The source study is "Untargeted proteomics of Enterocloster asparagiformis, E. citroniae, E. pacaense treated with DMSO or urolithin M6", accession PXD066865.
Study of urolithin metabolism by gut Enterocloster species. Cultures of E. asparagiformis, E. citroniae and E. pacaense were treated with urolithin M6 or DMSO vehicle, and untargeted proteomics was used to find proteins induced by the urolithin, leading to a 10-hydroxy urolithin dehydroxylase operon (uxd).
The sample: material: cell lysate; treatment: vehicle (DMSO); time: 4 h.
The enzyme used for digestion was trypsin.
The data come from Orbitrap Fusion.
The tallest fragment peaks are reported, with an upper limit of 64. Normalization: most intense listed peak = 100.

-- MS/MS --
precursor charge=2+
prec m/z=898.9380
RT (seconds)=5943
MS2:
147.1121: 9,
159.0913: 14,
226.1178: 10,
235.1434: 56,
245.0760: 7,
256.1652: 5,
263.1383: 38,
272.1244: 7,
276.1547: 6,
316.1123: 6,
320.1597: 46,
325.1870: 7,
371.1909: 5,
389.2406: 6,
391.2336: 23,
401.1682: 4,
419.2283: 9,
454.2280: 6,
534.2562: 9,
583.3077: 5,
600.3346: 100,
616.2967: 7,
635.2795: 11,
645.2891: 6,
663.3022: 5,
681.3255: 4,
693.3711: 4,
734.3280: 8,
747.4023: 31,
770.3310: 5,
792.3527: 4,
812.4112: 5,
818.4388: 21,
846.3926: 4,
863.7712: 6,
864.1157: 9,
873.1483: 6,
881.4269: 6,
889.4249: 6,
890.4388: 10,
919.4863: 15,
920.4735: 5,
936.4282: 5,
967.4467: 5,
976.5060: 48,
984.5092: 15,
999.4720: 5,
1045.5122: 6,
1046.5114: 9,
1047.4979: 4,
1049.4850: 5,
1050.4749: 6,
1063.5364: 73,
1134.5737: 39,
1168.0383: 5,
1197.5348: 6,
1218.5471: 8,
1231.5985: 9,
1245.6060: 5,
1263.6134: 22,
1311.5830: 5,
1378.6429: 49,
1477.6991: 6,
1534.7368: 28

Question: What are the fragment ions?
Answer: y1 147.1121, y2 276.1547, y3 389.2406, y5 600.3346, y6 747.4023, y7 818.4388, y8 919.4863, y9 976.5060, y10 1063.5364, y11 1134.5737, y12 1263.6134, y13 1378.6429, y14 1477.6991, y15 1534.7368, b2 263.1383, b3 320.1597, b4 419.2283, b5 534.2562, b6 663.3022, b7 734.3280, b11 1050.4749, b12 1197.5348, y5-17 583.3077, y10-17 1046.5114, y12-18 1245.6060, b6-18 645.2891, a2 235.1434, a4 391.2336, int(DE) 245.0760, int(VGV) 256.1652, int(GVD) 272.1244, int(DEA) 316.1123, int(PNL) 325.1870, int(VGVD) 371.1909, int(GVDE) 401.1682, int(PNLE) 454.2280

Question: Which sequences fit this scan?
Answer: YVGVDEASGTAFPNLEK
Match confidence: very strong
Could also be: none in contention

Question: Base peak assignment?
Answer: The peak at m/z 600.3346 is the ion y5, which here means the last 5 residues (PNLEK), charge 1+.

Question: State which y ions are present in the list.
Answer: y1, y2, y3, y5, y6, y7, y8, y9, y10, y11, y12, y13, y14 and y15.

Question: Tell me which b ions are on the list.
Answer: b2, b3, b4, b5, b6, b7, b11 and b12.

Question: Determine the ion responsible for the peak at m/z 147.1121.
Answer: At m/z 147.1121 the ion is y1, which denotes the last residue (K), charge 1+.